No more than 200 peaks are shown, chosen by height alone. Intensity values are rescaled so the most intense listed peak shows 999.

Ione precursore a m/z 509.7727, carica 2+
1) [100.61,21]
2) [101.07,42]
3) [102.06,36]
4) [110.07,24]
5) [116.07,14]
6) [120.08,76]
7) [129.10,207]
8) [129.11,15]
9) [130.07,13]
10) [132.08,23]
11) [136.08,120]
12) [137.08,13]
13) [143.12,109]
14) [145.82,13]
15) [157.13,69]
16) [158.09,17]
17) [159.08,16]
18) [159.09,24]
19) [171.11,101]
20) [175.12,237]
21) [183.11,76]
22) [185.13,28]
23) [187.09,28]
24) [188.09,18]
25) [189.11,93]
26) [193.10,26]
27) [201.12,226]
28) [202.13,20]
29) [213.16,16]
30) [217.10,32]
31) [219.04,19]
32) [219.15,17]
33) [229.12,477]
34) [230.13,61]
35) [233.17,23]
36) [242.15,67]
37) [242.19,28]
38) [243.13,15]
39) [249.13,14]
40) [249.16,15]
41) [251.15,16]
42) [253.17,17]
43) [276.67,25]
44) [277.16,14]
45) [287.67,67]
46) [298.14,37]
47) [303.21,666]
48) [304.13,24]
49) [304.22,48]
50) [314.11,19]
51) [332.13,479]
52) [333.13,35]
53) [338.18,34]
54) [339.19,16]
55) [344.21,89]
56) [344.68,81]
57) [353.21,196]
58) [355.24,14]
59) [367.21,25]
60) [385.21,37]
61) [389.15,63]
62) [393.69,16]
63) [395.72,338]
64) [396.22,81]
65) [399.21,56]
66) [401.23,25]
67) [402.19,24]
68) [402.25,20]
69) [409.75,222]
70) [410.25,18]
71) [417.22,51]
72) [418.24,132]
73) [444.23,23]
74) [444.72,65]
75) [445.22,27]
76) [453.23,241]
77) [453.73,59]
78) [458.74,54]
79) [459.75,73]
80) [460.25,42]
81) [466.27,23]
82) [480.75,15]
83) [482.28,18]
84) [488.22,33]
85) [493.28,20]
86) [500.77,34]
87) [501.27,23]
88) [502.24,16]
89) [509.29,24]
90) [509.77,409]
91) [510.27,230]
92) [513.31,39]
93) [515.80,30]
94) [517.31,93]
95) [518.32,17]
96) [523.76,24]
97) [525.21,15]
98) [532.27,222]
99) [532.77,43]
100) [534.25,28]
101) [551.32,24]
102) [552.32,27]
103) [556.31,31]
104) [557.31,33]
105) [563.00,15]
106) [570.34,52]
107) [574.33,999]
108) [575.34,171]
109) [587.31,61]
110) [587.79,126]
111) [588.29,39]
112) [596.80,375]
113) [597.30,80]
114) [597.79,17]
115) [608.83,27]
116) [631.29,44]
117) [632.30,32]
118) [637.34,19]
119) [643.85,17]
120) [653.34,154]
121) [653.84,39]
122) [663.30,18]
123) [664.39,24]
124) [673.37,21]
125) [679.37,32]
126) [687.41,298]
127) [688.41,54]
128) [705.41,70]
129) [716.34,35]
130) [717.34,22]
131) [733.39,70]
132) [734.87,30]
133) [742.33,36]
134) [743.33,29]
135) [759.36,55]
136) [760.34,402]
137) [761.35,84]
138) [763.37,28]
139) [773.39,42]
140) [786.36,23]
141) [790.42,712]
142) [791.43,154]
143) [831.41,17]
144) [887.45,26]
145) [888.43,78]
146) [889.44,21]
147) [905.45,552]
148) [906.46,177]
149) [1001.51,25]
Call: LDCLGVDKR [0.99]
Elemental formula: C42H75N13O14S | Precursor mass error: +3.1 ppm | Protein: Small ribosomal subunit protein uS12 (rpsL, B2UMU4) | Organism: Akkermansia muciniphila | Precursor neutral mass: 1017.531 Da | Order not shown by the fragments: none
Assigned peaks:
* 175.12 = y1
* 303.21 = y2
* 418.24 = y3
* 517.31 = y4
* 574.33 = y5
* 287.67 = y5^2
* 687.41 = y6
* 344.21 = y6^2
* 790.42 = y7
* 395.72 = y7^2
* 905.45 = y8
* 453.23 = y8^2
* 229.12 = b2
* 332.13 = b3
* 158.09 = y1-NH3
* 557.31 = y5-NH3
* 888.43 = y8-NH3
* 444.23 = y8-H2O^2
* 314.11 = b3-H2O
* 201.12 = a2
* 304.13 = a3
* 500.77 = prec-H2O^2
* 509.77 = prec^2
* 143.12 = LG-CO internal
* 171.11 = LG internal
* 189.11 = CL-CO internal
* 217.10 = CL internal
* 219.04 = DC internal
* 389.15 = DCLG internal
* 129.11 = imm(R)
* 202.13 = a2 isotope
* 304.22 = y2 isotope
* 333.13 = b3 isotope
* 396.22 = y7^2 isotope
* 453.73 = y8^2 isotope
* 501.27 = prec-H2O^2 isotope
* 510.27 = prec^2 isotope
* 518.32 = y4 isotope
* 575.34 = y5 isotope
* 688.41 = y6 isotope
* 791.43 = y7 isotope
* 906.46 = y8 isotope

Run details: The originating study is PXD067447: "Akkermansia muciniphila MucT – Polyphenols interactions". The sample was sourced from Akkermansia muciniphila ATCC BAA-835. Recorded for this sample: strain: MucT (ATCC BAA-835); material: cells; medium: basal medium; treatment: vehicle control; time: 12 h. The protease used was trypsin. Tandem mass spectra were obtained on Orbitrap Exploris 480 by means of HCD fragmentation.